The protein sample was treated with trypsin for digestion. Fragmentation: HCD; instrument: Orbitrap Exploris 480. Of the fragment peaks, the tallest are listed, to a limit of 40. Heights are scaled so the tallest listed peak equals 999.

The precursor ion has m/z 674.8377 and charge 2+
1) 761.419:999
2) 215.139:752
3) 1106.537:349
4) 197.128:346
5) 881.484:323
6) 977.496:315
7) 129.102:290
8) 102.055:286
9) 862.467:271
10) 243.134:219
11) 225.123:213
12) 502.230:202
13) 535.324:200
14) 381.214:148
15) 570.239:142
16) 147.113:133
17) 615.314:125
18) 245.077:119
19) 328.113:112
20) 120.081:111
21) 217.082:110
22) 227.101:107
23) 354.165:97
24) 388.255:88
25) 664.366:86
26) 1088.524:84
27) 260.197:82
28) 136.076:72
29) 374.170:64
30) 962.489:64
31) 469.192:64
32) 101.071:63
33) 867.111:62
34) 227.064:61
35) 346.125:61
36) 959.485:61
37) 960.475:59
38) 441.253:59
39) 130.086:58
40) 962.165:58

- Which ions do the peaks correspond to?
  y1+ +K at 147.113, y2+ +I at 260.197, y3+ +Q at 388.255, y4+ +F at 535.324, y5+ +E at 664.366, y6+ +P at 761.419, y6++ at 381.214, y7+ +T at 862.467, y8+ +D at 977.496, y9+ +E at 1106.537, b2+ +EL at 243.134, y1-H2O+ at 129.102, y1-NH3+ at 130.086, y8-H2O+ at 959.485, y8-NH3+ at 960.475, y9-H2O+ at 1088.524, b2-H2O+ at 225.123, b3-H2O+ at 354.165, b4-H2O+ at 469.192, b5-H2O+ at 570.239, a1+ at 102.055, a2+ at 215.139, int DT at 217.082, int ED-H2O at 227.064, int PE at 227.101, int ED at 245.077, int EDT-H2O at 328.113, int EDT at 346.125, int PEF at 374.170, int PEFQ at 502.230, int PEFQI at 615.314, imm. Q at 101.071, imm. F at 120.081

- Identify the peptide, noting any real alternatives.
  ELEDTPEFQIK, 99%

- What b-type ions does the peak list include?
  b2.